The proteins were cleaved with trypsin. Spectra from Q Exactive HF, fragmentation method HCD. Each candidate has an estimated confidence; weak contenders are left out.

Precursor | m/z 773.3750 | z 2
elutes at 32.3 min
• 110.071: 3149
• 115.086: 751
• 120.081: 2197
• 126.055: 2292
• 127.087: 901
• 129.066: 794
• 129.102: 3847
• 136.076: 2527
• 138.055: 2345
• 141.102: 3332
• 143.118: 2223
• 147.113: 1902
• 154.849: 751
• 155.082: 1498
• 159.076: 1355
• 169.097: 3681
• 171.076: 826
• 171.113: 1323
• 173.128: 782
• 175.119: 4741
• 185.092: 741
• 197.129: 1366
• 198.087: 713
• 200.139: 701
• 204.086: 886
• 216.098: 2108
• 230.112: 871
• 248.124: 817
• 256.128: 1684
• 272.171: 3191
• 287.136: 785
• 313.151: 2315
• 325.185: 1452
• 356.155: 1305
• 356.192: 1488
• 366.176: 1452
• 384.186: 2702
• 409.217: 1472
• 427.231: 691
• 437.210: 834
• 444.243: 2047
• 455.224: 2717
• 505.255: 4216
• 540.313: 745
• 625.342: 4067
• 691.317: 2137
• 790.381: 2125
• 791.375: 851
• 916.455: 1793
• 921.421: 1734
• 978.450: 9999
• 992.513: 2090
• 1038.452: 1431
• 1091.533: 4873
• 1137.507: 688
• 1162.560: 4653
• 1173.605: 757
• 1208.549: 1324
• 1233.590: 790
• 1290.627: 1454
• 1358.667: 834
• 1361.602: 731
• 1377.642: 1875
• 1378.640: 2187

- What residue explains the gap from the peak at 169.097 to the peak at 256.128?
  Peak-to-peak difference 87.031; matches serine (S), residue mass 87.032.

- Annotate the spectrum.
  * 175.12 = y1 +R
* 505.26 = y4 +C[Propionamide]GV
* 691.32 = y6 +AD
* 790.38 = y7 +V
* 921.42 = y8 +M
* 978.45 = y9 +G
* 1091.53 = y10 +L
* 1162.56 = y11 +A
* 1233.59 = y12 +A
* 1290.63 = y13 +G
* 1377.64 = y14 +S
* 169.10 = b2 +PA
* 256.13 = b3 +S
* 313.15 = b4 +G
* 384.19 = b5 +A
* 455.22 = b6 +A
* 366.18 = b5-H2O
* 437.21 = b6-H2O
* 141.10 = a2
* 356.19 = a5
* 427.23 = a6
* 129.07 = internal-GA
* 143.12 = internal-LG-CO
* 159.08 = internal-AS
* 171.11 = internal-LG
* 198.09 = internal-ASG-H2O
* 216.10 = internal-ASG
* 287.14 = internal-ASGA
* 1378.64 = y14 isotope

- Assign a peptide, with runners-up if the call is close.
  PASGAALGMVADC[Propionamide]GVR
P(correct): 99%
Next best: none found

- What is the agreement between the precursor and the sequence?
  The theoretical value, m/z 773.3792, yields a relative error of -5.5 ppm.

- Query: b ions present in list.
  b2, b3, b4, b5 and b6.

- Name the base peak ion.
  That's y9 at m/z 978.450, in other words the last 9 residues (GMVADCGVR), charge 1+.

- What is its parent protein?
  Succinate-semialdehyde dehydrogenase, mitochondrial (ALDH5A1, P51649), residues 81 to 96.